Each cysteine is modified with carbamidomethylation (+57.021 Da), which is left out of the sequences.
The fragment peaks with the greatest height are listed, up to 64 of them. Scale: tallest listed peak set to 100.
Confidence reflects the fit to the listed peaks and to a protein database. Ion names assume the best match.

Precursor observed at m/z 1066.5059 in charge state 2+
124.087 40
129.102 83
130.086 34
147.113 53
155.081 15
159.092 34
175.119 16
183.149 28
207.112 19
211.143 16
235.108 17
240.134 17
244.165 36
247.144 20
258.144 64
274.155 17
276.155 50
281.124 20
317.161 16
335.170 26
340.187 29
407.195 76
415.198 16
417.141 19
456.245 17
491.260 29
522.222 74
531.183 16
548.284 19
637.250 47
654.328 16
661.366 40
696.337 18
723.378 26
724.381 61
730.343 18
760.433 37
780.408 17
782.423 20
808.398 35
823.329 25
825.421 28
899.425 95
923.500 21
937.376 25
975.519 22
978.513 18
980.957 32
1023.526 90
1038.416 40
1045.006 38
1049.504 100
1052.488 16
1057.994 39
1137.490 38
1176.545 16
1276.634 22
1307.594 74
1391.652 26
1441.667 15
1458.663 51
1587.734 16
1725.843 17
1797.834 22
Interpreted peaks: 147.113 is y1 +K, 276.155 is y2 +E, 407.195 is y3 +M, 522.222 is y4 +D, 637.250 is y5 +D, 823.329 is y6 +W, 937.376 is y7 +N, 1038.416 is y8 +T, 1458.663 is y12, 1797.834 is y15 +PIE, 899.425 is y15²⁺, 980.957 is y16²⁺ +Y, 335.170 is b2 +(+43.01)-KY, 491.260 is b8²⁺, 129.102 is y1-H2O, 130.086 is y1-NH3, 258.144 is y2-H2O, 317.161 is b2-H2O, 415.198 is b3-NH3, 1057.994 is p-NH3²⁺, 183.149 is internal PI-CO, 211.143 is internal PI, 340.187 is internal PIE, 417.141 is internal WDD, 531.183 is internal NWDD, 159.092 is imm. W
Leading candidate: (+43.01)-KYPIEHGIITNWDDMEK (prob. 99%)
Modifications: carbamylation on the N-terminus | Calculated mass: 2131.0044 Da | Bond coverage: 12 of 16

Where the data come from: The sample under study is from Homo sapiens. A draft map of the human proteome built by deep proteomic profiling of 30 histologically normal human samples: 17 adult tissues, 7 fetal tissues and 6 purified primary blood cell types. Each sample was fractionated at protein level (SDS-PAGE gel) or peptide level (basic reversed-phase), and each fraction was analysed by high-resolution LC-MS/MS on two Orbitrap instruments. Recorded for this sample: clinical group: histologically normal; time: adult; material: monocytes; extract: basic reversed-phase peptide fractionation; method: basic reversed-phase fractionation, LTQ Orbitrap Elite; fraction: 11. Fragmented by HCD.